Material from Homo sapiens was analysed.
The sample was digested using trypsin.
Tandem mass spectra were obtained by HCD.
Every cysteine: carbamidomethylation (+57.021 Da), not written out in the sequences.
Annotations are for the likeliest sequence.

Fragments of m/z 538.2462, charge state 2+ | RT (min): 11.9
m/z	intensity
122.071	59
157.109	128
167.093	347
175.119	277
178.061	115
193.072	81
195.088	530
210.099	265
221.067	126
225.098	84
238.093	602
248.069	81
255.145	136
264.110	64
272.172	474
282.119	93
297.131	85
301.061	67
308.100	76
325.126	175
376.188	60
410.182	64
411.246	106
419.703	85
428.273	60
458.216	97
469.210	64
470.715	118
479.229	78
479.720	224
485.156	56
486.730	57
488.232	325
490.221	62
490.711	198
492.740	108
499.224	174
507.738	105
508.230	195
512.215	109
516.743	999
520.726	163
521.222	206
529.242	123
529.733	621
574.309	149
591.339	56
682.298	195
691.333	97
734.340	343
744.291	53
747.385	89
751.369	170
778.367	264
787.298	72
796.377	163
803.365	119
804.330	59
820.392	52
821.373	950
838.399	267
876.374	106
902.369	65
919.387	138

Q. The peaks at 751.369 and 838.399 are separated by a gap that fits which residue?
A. The interval measures 87.030 and matches serine (S), residue mass 87.032.

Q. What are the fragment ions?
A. [(175.12, "y_1 +R"), (272.17, "y_2 +P"), (428.27, "y_3 +R"), (591.34, "y_4 +Y"), (751.37, "y_5 +C"), (376.19, "y_5^2+"), (838.40, "y_6 +S"), (419.70, "y_6^2+"), (488.23, "y_7^2+ +H"), (238.09, "b_2 +[Carbamyl]-GH"), (325.13, "b_3 +S"), (485.16, "b_4 +C"), (157.11, "y_1-H2O"), (255.15, "y_2-NH3"), (411.25, "y_3-NH3"), (574.31, "y_4-NH3"), (734.34, "y_5-NH3"), (820.39, "y_6-H2O"), (821.37, "y_6-NH3"), (479.23, "y_7-H2O^2+"), (479.72, "y_7-NH3^2+"), (787.30, "b_6-NH3"), (210.10, "a_2"), (297.13, "a_3"), (529.24, "precursor-H2O^2+"), (529.73, "precursor-NH3^2+"), (225.10, "int(HS)"), (248.07, "int(SC)")]

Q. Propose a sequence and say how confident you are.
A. [Carbamyl]-GHSCYRPR
Probability: 99%